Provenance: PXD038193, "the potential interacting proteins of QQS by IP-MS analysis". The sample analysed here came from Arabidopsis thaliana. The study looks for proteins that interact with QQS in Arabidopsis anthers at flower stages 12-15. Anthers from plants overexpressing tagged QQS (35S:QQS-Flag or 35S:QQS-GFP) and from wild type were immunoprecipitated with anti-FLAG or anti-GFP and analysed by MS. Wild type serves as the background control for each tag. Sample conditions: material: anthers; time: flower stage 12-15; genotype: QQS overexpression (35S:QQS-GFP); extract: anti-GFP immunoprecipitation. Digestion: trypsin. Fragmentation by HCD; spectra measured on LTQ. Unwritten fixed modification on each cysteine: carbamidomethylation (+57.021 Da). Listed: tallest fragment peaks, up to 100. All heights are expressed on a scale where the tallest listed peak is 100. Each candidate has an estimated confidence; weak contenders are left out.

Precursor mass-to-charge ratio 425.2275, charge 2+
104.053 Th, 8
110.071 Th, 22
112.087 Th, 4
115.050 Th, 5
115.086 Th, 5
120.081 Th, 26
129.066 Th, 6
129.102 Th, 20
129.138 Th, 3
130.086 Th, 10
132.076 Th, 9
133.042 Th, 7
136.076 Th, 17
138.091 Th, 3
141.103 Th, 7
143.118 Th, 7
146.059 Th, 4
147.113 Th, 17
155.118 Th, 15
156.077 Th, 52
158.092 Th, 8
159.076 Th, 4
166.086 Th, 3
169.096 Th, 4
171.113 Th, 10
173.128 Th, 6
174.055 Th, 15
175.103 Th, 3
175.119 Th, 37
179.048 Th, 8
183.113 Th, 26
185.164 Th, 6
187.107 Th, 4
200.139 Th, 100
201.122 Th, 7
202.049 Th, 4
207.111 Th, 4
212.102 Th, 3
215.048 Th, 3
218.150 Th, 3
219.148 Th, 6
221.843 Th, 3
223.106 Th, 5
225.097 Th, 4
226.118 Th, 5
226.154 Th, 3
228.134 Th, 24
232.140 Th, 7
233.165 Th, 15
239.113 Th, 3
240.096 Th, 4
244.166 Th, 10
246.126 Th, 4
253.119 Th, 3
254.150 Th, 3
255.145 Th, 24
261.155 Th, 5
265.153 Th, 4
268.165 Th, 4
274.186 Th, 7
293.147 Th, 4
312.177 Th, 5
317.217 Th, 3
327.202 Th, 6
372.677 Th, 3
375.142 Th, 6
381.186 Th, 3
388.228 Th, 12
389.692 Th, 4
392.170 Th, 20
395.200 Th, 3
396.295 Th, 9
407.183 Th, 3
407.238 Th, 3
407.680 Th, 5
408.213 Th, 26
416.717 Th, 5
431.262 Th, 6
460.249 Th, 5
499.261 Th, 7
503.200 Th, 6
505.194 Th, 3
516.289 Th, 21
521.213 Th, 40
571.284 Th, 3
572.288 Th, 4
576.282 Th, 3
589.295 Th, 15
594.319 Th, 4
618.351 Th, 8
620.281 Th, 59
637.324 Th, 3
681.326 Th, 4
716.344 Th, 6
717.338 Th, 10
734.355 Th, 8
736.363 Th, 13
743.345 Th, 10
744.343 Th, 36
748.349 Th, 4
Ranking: {"IFEGNAAK": "90%"}
Mods: none
Bonds covered: 5 of 7
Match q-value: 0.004
Measured neutral mass: 848.440 Da
Annotation:
120.081	imm(F)
129.102	y1-H2O
130.086	y1-NH3
147.113	y1
200.139	y2-H2O
201.122	y2-NH3
218.150	y2
233.165	a2
416.717	precursor-NH3^2
460.249	y5
571.284	y6-H2O
589.295	y6
736.363	y7